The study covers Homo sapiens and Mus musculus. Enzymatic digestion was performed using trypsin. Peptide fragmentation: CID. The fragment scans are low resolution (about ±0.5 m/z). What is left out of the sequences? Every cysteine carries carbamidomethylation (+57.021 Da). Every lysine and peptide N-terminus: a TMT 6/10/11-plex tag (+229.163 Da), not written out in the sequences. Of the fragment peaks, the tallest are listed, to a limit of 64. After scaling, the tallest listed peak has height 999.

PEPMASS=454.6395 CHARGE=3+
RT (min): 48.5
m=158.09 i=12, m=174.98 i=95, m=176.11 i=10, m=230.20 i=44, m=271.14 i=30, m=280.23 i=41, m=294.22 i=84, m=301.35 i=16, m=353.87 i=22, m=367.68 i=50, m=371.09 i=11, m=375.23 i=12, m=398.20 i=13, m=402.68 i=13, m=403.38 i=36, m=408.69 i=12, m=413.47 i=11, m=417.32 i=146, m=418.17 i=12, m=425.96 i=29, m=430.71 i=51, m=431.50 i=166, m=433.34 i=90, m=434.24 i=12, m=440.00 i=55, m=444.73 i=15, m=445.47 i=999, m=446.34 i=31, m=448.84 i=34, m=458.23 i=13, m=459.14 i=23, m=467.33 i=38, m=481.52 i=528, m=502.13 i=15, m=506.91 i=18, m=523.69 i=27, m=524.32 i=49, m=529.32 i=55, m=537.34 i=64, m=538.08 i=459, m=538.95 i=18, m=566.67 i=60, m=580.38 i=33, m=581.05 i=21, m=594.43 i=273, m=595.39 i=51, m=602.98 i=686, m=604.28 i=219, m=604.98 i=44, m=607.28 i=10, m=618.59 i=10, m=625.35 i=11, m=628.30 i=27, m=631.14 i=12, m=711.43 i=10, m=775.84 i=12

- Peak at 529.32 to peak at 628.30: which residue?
  Measured gap 98.98 versus residue mass 99.07: a match to valine (V).

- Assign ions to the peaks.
  174.98 y1+, 271.14 y2-NH3+, 294.22 b1++, 417.32 b3++, 448.84 precursor-H2O+++, 481.52 b4++, 529.32 y4+, 538.08 b5++, 594.43 b6++, 628.30 y5+

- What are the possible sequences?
  KFVQILR (99%)

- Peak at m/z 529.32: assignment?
  m/z: 529.32 | Ion: y4+ | Description: the last 4 residues (QILR), charge 1+

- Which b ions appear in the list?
  b1, b3, b4, b5 and b6.

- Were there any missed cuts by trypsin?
  Missed sites: 1, after K1.

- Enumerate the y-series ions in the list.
  y1, y4 and y5.